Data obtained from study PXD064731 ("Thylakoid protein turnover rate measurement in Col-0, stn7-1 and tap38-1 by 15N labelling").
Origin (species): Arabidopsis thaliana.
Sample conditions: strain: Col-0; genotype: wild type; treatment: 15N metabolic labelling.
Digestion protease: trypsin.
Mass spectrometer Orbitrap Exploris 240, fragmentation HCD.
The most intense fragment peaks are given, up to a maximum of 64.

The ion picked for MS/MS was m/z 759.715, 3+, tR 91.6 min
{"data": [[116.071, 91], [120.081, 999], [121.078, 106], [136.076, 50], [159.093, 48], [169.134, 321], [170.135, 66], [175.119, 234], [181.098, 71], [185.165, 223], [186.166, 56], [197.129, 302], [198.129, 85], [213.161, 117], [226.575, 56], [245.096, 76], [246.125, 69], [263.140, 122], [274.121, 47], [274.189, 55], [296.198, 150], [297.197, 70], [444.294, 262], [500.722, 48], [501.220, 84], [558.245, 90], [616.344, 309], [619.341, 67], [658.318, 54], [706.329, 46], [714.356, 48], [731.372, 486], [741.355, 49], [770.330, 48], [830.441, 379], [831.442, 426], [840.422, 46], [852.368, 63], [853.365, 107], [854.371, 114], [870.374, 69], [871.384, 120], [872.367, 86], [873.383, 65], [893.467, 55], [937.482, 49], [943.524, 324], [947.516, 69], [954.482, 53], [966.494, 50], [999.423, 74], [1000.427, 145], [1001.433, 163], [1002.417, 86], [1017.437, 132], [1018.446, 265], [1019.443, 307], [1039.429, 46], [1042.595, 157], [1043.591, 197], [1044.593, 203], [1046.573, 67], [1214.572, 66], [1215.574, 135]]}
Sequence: M[Oxidation]PTFFETFPVVLVDGDGIVR, carrying a sodium ion in place of a proton (+21.982 Da) at an undetermined site 0.85 / none of these 0.15
Protein: Photosystem II CP47 reaction center protein (psbB, P56777)
Protein positions: 359-378
Taxon: Arabidopsis thaliana
Measured neutral mass: 2276.123 Da
Peak labels:
immonium F: 120.08
y1: 175.12
b2-CH4SO: 181.10
b2: 245.10
y2: 274.19
internal PVV: 296.20
y4: 444.29
y6: 616.34
y7: 731.37
y8: 830.44
y9: 943.52
y17²⁺: 966.49
b8: 1039.43
y10: 1042.60
y10+i: 1043.59
y10+2i: 1044.59